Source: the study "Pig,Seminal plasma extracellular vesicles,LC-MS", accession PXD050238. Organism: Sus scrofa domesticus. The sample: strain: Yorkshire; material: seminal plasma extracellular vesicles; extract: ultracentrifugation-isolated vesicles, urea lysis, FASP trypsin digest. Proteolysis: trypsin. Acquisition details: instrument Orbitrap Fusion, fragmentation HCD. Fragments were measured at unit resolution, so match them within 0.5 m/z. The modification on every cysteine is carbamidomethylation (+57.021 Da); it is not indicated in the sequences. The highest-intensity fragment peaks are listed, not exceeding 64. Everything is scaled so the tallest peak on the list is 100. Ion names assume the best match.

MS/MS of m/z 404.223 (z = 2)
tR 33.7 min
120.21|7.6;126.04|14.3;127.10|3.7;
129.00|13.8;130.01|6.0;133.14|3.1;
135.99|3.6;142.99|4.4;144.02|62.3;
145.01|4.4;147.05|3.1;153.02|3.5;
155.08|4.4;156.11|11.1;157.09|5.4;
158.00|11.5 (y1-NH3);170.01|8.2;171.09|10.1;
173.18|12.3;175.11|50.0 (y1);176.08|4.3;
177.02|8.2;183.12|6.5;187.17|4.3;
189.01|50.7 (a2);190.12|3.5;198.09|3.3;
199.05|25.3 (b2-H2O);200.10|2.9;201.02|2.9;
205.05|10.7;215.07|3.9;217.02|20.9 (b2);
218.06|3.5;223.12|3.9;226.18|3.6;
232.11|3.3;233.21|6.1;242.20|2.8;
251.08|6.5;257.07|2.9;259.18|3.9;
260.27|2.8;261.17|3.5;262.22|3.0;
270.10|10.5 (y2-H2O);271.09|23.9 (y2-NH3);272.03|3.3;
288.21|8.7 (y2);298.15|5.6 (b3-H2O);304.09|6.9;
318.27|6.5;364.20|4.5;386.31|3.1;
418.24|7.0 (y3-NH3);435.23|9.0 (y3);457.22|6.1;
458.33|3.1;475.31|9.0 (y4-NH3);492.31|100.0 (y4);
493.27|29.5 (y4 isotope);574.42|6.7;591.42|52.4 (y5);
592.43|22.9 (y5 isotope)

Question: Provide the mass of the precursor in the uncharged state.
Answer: It is 806.431 Da, since (m/z − 1.00728) × 2 gives that value.

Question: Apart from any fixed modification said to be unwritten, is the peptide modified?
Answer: Nope.

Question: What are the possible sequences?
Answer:
1) DTVGFLR (confidence 99%)

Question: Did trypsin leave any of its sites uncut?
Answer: There are none.

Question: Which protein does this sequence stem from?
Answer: Epidermal growth factor receptor kinase substrate 8-like protein 2 (EPS8L2, A0A5G2QJE4), residues 561 to 567; number of other genes with the same peptide: 1.